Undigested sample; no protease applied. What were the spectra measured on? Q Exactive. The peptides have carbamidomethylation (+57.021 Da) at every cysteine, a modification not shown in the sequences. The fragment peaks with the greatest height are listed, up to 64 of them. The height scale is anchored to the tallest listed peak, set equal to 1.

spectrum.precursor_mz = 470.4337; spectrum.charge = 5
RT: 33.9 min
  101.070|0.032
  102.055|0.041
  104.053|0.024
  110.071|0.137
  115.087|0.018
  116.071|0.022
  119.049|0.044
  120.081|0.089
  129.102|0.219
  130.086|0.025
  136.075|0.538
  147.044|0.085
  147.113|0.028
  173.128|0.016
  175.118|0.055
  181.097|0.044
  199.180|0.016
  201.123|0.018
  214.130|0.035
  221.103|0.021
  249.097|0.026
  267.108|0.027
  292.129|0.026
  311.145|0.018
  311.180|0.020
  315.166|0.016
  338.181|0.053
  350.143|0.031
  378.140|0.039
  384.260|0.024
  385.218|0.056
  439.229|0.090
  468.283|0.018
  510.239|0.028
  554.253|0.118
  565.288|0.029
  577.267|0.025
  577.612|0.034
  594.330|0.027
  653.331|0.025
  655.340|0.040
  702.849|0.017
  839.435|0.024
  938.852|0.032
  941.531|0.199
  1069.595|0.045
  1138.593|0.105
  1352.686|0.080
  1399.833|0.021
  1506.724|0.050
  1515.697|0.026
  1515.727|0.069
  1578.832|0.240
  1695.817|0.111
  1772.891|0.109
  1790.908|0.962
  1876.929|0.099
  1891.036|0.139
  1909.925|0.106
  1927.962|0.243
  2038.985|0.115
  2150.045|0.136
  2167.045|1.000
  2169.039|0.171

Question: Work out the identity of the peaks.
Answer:
y1: 175.118
y2: 338.181
y3: 439.229
y4: 554.253
y5: 653.331
y13: 1578.832
y14³⁺: 565.288
y15: 1790.908
y16: 1927.962
b2: 292.129
b14: 1695.817
b16: 1909.925
y15-H2O: 1772.891
y17-H2O: 2038.985
y18-H2O: 2167.045
internal-EH-H2O: 249.097
internal-EH: 267.108
internal-HPD: 350.143
Imm-Q: 101.070
Imm-E: 102.055
Imm-H: 110.071
Imm-Y: 136.075

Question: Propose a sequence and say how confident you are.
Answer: YQEHPDLARRTAQEVDTYR
Probability: 99%

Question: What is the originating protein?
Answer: Probable ATP-dependent RNA helicase DDX5 (Ddx5, Q61656), residues 59 to 77; number of other genes with the same peptide: 1.